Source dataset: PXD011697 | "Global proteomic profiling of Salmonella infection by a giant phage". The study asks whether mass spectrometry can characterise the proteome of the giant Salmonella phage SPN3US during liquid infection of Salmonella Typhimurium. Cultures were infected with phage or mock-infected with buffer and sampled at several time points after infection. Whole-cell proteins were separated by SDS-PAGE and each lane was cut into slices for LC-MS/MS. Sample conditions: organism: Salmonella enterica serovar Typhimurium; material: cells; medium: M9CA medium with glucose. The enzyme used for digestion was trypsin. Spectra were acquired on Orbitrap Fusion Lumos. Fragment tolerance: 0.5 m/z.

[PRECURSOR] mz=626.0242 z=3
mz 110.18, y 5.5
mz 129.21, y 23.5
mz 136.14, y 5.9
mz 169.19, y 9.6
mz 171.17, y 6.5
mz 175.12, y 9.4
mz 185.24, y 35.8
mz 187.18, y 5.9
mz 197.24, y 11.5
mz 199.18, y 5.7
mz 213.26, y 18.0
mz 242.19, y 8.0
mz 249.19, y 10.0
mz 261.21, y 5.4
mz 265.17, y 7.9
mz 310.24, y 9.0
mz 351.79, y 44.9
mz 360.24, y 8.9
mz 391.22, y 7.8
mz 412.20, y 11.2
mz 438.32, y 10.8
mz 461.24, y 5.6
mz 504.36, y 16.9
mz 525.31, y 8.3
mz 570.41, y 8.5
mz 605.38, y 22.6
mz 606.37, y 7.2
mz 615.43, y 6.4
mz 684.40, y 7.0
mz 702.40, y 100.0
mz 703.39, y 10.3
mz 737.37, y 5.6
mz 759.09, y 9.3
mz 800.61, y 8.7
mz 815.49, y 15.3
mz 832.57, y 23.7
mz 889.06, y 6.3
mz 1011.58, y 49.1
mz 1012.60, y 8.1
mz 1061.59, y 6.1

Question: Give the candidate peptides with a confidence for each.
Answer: VLM[Oxidation]TYLKPVLPTLSER (99%)

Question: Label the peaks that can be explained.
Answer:
mz,ion
702.40,y6
1011.58,y9
351.79,y6^2
185.24,a2
832.57,y14^2
605.38,y5
213.26,b2
504.36,y4
815.49,y7
703.39,y6 isotope
175.12,y1
759.09,y13^2
360.24,b3
570.41,y10^2
1012.60,y9 isotope
391.22,y3
684.40,y6-18
889.06,y15^2
1061.59,b9
136.14,immonium Y
737.37,b6
461.24,b4

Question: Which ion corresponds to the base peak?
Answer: The peak at m/z 702.40 is assigned to y6, which represents the last 6 residues (PTLSER), charge 1+.

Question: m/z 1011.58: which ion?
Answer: At m/z 1011.58: y9, corresponding to the last 9 residues (PVLPTLSER), charge 1+.

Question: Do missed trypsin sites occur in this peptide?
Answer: None.